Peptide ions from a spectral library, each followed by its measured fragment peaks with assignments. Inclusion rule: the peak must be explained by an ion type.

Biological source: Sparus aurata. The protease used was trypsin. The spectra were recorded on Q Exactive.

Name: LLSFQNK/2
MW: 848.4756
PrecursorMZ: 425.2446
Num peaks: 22
84.045 4 immonium Q-NH3
84.081 4 immonium K-NH3
86.097 100 immonium L/I
101.071 6 immonium Q
120.081 13 immonium F
129.102 8 y1-H2O
130.086 2 y1-NH3
147.112 4 y1
199.180 32 a2
207.112 6 int(SF-CO)
227.175 5 b2
235.108 3 int(SF)
243.108 2 int(QN)
244.129 3 y2-NH3
261.155 12 y2
276.132 2 int(FQ)
371.202 4 y3-H2O
372.186 6 y3-NH3
389.213 2 y3
536.280 2 y4
623.313 8 y5
736.392 2 y6
ID confidence: near certain, 99%

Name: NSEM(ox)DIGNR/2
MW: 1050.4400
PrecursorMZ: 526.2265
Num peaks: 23
84.045 23 immonium E-H2O
86.097 29 immonium L/I
87.056 28 a1
88.040 55 immonium D
102.056 27 immonium E
174.088 32 a2
175.119 22 y1
184.072 11 b2-H2O
185.056 11 b2-NH3
189.087 10 int(SE-CO)
202.083 33 b2
217.082 9 int(SE)
263.070 10 int(M(ox)D)
289.162 8 y2
313.114 9 b3-H2O
314.098 15 b3-NH3
331.125 12 b3
346.184 100 y3
459.268 58 y4
574.295 50 y5
657.332 30 y6-CH4SO
721.331 36 y6
786.371 12 y7-CH4SO
ID confidence: near certain, 99%